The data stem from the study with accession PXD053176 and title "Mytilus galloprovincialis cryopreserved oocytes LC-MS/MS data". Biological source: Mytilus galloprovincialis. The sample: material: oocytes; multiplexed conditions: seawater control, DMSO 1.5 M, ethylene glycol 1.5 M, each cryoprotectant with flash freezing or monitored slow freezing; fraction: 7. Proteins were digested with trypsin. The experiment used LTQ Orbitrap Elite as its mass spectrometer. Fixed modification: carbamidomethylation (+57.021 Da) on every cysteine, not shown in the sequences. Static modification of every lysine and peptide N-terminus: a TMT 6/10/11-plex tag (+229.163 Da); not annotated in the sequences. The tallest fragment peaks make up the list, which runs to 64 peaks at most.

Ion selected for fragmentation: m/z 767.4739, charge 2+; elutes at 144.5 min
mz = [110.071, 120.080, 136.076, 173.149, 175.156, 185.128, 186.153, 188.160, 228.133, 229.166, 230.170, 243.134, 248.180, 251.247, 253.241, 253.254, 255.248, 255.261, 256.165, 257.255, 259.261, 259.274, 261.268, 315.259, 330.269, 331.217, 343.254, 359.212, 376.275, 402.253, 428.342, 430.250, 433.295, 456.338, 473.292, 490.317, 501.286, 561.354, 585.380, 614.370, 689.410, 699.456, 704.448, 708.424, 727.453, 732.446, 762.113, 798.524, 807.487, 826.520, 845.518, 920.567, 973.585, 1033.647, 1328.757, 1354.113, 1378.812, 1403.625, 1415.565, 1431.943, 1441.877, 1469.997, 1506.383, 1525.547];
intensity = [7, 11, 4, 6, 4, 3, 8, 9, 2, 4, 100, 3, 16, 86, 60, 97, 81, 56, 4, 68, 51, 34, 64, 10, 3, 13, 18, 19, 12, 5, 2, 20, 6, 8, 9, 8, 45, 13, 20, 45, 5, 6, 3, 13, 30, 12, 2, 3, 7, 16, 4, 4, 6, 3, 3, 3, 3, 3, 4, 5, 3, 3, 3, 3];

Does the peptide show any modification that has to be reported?
The answer is no.

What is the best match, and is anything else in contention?
EAALLVFANK [99%]

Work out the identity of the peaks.
120.080	imm. F
230.170	tag ion
256.165	int. AAL
331.217	a1
359.212	b1
376.275	y1
402.253	a2
430.250	b2
473.292	a3
490.317	y2
501.286	b3
561.354	y3
614.370	b4
699.456	a5
708.424	y4
727.453	b5
798.524	a6
807.487	y5
826.520	b6
920.567	y6
973.585	b7

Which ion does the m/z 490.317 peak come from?
mz=490.317; ion=y2; description=the last 2 residues (NK), charge 1+

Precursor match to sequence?
The m/z should be 767.4739 in theory, so the error is 0.0 ppm.

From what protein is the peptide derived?
ADP-ribosylation factor 1 (MGAL_10B027384, A0A8B6D0Q7), residues 217 to 226.